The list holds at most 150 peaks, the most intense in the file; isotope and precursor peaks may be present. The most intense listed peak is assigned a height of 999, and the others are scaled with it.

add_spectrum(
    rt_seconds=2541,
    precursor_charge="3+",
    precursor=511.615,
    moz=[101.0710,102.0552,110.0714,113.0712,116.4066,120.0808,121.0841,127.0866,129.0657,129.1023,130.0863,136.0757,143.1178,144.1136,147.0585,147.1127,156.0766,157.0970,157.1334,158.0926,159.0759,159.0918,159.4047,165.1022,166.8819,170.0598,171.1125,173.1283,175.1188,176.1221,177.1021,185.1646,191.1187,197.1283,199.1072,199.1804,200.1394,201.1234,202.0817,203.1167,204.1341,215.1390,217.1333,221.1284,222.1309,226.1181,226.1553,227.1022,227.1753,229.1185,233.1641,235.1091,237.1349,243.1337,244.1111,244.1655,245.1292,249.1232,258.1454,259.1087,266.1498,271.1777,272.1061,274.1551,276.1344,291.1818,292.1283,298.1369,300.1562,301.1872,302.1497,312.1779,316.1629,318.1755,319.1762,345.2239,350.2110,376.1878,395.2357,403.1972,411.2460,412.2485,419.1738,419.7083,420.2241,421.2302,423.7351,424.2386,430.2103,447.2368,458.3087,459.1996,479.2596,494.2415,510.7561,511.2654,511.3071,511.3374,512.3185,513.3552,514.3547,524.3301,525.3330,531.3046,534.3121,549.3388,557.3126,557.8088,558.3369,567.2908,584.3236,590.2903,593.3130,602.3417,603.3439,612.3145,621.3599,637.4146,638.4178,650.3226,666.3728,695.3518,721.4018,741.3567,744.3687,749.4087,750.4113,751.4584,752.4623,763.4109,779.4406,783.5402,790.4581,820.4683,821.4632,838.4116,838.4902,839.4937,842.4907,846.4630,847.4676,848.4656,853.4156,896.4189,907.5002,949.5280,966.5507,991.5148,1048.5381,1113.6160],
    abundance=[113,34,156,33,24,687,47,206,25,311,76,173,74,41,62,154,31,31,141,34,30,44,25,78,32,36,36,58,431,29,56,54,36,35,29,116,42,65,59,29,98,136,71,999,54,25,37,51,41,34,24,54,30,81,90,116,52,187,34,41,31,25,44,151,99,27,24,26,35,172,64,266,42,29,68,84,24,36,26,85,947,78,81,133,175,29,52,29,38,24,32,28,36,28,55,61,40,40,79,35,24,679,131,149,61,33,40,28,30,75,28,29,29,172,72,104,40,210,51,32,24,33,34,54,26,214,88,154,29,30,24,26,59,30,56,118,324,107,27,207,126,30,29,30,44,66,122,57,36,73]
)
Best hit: [Carbamyl]-TFKFQSNLIVHR (99%)
Modifications: carbamylation on the N-terminus
Formula: C70H109N21O18
Theoretical neutral mass: 1531.8259 Da
Matched intensity: 42%
Protein match: B-cell lymphoma/leukemia 11B (BCL11B, Q9C0K0)
Position in protein: 435-446
Protein's organism: Homo sapiens
Neutral mass: 1531.823 Da
Residues the ladder does not order: T1-F2
Explained peaks:
101.0710  imm Q
110.0714  imm H
120.0808  imm F
121.0841  imm F isotope
158.0926  y(1)-NH3+
175.1188  y(1)+
176.1221  y(1)+ isotope
199.1804  int LI-CO
202.0817  int SN
227.1753  int LI
237.1349  int VH
276.1344  int FQ
292.1283  b(2)+
312.1779  y(2)+
403.1972  b(3)-NH3+
411.2460  y(3)+
412.2485  y(3)+ isotope
420.2241  b(3)+
421.2302  b(3)+ isotope
524.3301  y(4)+
525.3330  y(4)+ isotope
557.3126  y(9)++
557.8088  y(9)++ isotope
567.2908  b(4)+
621.3599  y(10)++
637.4146  y(5)+
638.4178  y(5)+ isotope
695.3518  b(5)+
751.4584  y(6)+
752.4623  y(6)+ isotope
821.4632  y(7)-NH3+
838.4902  y(7)+
839.4937  y(7)+ isotope
896.4189  b(7)+
949.5280  y(8)-NH3+
966.5507  y(8)+
1113.6160  y(9)+

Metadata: The sample under study is from Homo sapiens. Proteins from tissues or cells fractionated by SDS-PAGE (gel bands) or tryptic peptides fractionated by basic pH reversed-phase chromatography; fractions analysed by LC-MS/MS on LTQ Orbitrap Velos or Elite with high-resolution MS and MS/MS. Conditions of this sample: clinical group: histologically normal; time: adult; material: CD4+ T cells; extract: SDS-PAGE gel protein fractionation; method: gel fractionation, LTQ Orbitrap Velos; fraction: 36. The peptides result from digestion with trypsin. Fragmented by HCD.